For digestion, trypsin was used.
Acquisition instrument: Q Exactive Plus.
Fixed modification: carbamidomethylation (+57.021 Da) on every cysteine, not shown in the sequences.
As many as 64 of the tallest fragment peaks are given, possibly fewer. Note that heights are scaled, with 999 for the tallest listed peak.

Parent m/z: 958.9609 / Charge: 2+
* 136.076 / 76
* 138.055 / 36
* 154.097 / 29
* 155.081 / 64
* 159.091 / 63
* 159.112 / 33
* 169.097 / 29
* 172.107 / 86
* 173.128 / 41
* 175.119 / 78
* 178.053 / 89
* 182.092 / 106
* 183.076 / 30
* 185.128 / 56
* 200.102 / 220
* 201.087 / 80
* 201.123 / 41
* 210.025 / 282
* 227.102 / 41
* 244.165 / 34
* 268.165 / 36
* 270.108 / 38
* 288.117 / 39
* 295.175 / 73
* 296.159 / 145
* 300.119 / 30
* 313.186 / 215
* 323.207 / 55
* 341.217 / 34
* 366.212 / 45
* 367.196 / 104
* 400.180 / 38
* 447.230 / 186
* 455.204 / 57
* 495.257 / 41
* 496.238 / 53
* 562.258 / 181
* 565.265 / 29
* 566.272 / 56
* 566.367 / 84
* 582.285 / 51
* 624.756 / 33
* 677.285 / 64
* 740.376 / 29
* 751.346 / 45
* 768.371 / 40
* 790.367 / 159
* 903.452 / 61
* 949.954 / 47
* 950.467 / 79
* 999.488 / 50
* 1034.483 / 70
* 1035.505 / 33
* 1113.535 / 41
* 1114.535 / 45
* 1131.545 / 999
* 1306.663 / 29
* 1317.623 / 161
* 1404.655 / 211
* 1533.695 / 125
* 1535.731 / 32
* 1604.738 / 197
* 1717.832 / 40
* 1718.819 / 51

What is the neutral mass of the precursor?
Neutral mass: 1915.907 Da; formula: (m/z − 1.00728) × 2.

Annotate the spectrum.
- y1, 175.119
- y4, 447.230
- y5, 562.258
- y6, 677.285
- y7, 790.367
- y8, 903.452
- y9, 1034.483
- y10, 1131.545
- y10++, 566.272
- y11, 1317.623
- y12, 1404.655
- y13, 1533.695
- y14, 1604.738
- y15, 1717.832
- b2, 200.102
- b3, 313.186
- y10-H2O, 1113.535
- b2-H2O, 182.092
- b2-NH3, 183.076
- b3-H2O, 295.175
- b3-NH3, 296.159
- b4-H2O, 366.212
- b4-NH3, 367.196
- b5-H2O, 495.257
- b5-NH3, 496.238
- b6-H2O, 582.285
- b7-H2O, 768.371
- a2, 172.107
- p-H2O++, 949.954
- internal AI, 185.128
- internal AE, 201.087
- internal AES-H2O, 270.108
- internal AES, 288.117
- imm. W, 159.091
- y10-H2O isotope, 1114.535

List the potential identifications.
QAIAESWPMILDDSNAR (prob. 99%)

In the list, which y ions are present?
y1, y4, y5, y6, y7, y8, y9, y10, y11, y12, y13, y14 and y15.

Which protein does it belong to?
L-threonine 3-dehydrogenase, mitochondrial (Tdh, Q8K3F7), residues 325 to 341.

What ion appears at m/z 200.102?
m/z 200.102 is b2: the first 2 residues (QA), charge 1+.

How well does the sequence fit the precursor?
The error is -1.3 ppm relative to the theoretical m/z of 958.9622.